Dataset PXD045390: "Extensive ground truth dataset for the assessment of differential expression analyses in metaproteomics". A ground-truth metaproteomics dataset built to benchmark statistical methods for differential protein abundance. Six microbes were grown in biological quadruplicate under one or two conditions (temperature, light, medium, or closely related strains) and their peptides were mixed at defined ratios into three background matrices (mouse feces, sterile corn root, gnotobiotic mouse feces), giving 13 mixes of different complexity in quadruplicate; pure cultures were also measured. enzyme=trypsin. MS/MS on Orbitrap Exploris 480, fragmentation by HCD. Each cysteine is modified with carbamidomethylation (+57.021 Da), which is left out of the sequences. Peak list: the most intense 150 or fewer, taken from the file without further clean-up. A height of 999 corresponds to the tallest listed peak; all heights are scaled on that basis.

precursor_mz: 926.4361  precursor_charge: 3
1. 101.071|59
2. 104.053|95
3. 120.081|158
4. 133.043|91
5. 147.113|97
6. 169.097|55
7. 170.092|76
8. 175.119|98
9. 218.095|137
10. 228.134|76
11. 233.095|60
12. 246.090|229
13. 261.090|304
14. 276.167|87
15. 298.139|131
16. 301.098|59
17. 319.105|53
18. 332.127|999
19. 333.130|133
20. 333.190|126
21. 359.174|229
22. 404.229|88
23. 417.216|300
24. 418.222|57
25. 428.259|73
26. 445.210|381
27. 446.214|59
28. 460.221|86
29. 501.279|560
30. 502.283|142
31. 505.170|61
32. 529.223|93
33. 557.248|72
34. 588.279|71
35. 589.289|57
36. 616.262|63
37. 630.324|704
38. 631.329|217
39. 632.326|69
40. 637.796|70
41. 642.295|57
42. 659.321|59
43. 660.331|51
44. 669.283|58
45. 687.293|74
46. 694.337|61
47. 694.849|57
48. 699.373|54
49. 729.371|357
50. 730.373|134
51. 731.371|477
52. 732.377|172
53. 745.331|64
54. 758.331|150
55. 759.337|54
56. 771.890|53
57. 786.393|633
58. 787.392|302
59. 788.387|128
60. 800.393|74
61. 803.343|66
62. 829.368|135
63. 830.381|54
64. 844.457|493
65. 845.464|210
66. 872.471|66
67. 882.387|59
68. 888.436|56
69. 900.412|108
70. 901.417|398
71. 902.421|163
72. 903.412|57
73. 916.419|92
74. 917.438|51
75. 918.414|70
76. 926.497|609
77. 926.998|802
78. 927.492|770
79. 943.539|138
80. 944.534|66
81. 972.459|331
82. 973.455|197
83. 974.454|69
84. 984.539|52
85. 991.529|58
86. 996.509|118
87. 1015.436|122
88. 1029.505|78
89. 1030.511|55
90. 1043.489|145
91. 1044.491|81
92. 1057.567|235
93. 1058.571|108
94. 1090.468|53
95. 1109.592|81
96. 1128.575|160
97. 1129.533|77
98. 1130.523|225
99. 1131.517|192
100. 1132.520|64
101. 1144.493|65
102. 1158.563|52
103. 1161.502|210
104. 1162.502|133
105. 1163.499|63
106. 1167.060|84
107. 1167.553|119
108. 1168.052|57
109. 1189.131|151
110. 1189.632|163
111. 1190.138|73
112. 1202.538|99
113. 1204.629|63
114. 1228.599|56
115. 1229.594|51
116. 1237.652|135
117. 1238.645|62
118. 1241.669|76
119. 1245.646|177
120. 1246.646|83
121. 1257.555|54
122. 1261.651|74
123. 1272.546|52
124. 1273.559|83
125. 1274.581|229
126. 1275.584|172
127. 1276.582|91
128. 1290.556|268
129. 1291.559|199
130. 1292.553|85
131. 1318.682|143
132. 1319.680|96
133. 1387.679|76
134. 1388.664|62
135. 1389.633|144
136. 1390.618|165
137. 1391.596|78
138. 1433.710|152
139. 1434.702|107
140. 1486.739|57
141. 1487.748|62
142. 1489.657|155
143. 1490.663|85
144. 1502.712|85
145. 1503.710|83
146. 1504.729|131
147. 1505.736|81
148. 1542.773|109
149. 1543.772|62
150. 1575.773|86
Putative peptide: NMITGAAQMDGAILVCSAADGPMPQTR isolated at M+1 (prob. 90%)
Modifications: only the fixed ones
Bond coverage: 21 of 26
Measured neutral mass: 2776.286 Da (M+1 peak)
Identified fragments: 786.393 = y7; 501.279 = y4; 901.417 = y8; 729.371 = y6; 972.459 = y9; 787.392 = y7+i; 1290.556 = y12; 1274.581 = b13; 359.174 = b3; 246.090 = b2; 1130.523 = y11; 1161.502 = b12; 1291.559 = y12+i; 973.455 = y9+i; 1131.517 = y11+i; 1275.584 = b13+i; 902.421 = y8+i; 1043.489 = y10; 1389.633 = y13; 502.283 = y4+i; 218.095 = a2; 730.373 = y6+i; 1162.502 = b12+i; 1015.436 = b10-H2O; 900.412 = b9-H2O; 175.119 = y1; 104.053 = imm(M); 133.043 = imm(C(cam)); 1276.582 = b13+2i; 404.229 = y3; 276.167 = y2; 460.221 = b4; 1502.712 = y14; 1292.553 = y12+2i; 1503.710 = y14+i; 1273.559 = y12-H2O+i; 1044.491 = y10+i; 1387.679 = b14; 557.248 = y11-NH3(2+); 588.279 = b6; 918.414 = b9; 974.454 = y9+2i; 1132.520 = y11+2i; 1163.499 = b12+2i; 1487.748 = b15+i; 101.071 = imm(Q); 301.098 = CSA-H2O internal; 659.321 = b7; 642.295 = b7-NH3; 1486.739 = b15; 1257.555 = b13-NH3; 319.105 = CSA internal; 1090.468 = b11; 1272.546 = y12-H2O